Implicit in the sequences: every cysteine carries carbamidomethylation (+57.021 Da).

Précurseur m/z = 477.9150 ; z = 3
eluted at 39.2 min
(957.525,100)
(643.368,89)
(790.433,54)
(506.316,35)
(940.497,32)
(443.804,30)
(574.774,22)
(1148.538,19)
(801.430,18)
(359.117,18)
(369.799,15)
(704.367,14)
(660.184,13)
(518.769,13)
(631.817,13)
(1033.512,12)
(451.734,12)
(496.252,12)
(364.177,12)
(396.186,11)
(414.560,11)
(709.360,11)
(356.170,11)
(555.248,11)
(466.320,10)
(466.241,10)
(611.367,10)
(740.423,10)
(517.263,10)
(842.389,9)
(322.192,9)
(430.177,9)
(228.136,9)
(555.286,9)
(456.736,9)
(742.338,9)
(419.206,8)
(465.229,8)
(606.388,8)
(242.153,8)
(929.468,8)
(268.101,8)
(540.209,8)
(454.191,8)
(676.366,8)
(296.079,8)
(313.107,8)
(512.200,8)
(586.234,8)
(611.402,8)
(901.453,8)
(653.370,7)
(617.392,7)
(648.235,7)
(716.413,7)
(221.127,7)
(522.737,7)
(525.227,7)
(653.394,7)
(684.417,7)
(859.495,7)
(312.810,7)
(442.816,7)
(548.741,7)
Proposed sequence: IGIDDQFHFALR (confidence 0.90)
Modifications: none; Monoisotopic mass: 1430.7306 Da; Precursor mass error: -5.2 ppm; Matched intensity: 31%; Bonds covered: 5 of 11; Source protein: Probable peptidoglycan glycosyltransferase FtsW (ftsW, B8H092); Organism: Caulobacter vibrioides; Neutral mass: 1430.723 Da
Annotation: 506.316 (y(4)); 643.368 (y(5) +H); 322.192 (y(5)++); 790.433 (y(6) +F); 1033.512 (y(8) +DQ); 517.263 (y(8)++); 1148.538 (y(9) +D); 574.774 (y(9)++); 901.453 (y(7)-NH3); 356.170 (int HFA); 359.117 (int DDQ)

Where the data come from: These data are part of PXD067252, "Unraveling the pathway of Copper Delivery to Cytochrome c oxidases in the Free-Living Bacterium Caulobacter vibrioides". Species: Caulobacter vibrioides NA1000. Recorded for this sample: strain: NA1000; material: whole cells. The enzyme used for digestion was trypsin. MS instrument: timsTOF Pro.